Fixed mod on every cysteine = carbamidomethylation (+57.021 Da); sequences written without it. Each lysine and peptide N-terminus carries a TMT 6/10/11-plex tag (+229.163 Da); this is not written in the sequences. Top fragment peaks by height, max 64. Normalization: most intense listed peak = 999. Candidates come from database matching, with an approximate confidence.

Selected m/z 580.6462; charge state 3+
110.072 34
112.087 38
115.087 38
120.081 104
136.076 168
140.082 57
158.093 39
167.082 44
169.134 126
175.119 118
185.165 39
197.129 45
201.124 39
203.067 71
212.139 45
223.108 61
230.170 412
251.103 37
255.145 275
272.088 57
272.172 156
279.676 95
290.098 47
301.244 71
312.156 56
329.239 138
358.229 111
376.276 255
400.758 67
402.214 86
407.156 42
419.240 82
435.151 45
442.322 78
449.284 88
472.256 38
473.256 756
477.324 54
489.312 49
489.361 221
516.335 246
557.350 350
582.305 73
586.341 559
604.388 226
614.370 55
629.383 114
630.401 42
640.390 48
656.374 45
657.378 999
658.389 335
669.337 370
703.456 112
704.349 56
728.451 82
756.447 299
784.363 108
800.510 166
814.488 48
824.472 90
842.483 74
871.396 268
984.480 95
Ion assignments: 657.378 -> b4+ | 473.256 -> b2+ | 586.341 -> b3+ | 230.170 -> tag ion | 669.337 -> y5+ | 756.447 -> b5+ | 255.145 -> y2-NH3+ | 871.396 -> y7+ | 136.076 -> immonium Y | 272.172 -> y2+ | 175.119 -> y1+ | 629.383 -> a4+ | 358.229 -> b1+ | 784.363 -> y6+ | 120.081 -> immonium F | 984.480 -> y8+ | 402.214 -> y3-NH3+ | 728.451 -> a5+ | 419.240 -> y3+ | 582.305 -> y4+ | 203.067 -> internal SD | 223.108 -> internal SY-CO | 272.088 -> internal SDS-H2O | 290.098 -> internal SDS | 158.093 -> y1-NH3+ | 201.124 -> internal IS | 112.087 -> immonium R-NH3 | 251.103 -> internal SY
Candidates: {"QDIAVISDSYFPR": "99%"}
Elemental formula: C76[13C]4H123N18[15N]O24
Precursor mass error: +4.3 ppm
Cleavages seen: 12 of 12
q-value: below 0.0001
From protein: Laminin subunit gamma-1 (Lamc1, P02468)
Species: Mus musculus
Residues the ladder does not order: none

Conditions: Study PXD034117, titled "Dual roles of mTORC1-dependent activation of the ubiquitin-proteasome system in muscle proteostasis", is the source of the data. The sample under study is from Mus musculus. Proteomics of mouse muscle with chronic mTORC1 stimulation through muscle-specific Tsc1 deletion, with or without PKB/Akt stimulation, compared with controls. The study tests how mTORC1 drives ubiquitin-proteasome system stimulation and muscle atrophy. Conditions of this sample: material: skeletal muscle. Proteins were digested with trypsin. Mass spectrometer used: Q Exactive HF.